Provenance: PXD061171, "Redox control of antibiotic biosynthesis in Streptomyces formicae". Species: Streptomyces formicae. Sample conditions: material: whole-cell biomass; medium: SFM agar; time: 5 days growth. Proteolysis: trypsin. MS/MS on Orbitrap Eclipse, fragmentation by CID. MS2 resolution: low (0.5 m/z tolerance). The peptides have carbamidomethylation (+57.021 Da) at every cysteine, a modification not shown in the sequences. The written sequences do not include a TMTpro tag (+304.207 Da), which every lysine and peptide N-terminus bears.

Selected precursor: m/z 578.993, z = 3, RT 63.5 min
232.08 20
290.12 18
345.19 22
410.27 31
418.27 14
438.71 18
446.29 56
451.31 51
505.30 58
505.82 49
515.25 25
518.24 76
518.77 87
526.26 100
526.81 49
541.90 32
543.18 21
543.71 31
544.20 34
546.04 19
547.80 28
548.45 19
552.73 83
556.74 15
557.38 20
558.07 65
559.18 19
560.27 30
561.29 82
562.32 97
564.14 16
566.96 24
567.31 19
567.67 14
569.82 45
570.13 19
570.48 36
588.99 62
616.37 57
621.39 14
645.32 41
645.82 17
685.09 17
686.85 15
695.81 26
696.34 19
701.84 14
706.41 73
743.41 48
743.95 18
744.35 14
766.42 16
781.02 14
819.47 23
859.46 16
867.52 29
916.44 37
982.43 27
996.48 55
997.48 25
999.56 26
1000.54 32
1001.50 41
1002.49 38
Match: ATTQIGDQGLTLGR
Chance of being right: 0.65
Not ruled out: ATTQIGDQGLTIGR (prob. 0.30)
These differ only by I and L, which have the same mass.
Peak labels, taking the likeliest candidate:
m/z 232.08: y(2)
m/z 345.19: y(3)
m/z 446.29: y(4)
m/z 515.25: y(10)^2
m/z 560.27: b(8)^2 or b(3)-H2O
m/z 588.99: b(9)^2
m/z 616.37: y(6)
m/z 645.32: b(10)^2
m/z 686.85: b(11)-H2O^2
m/z 695.81: b(11)^2
m/z 706.41: b(4)
m/z 781.02: b(13)^2
m/z 819.47: b(5)
m/z 859.46: y(8)
m/z 916.44: y(9)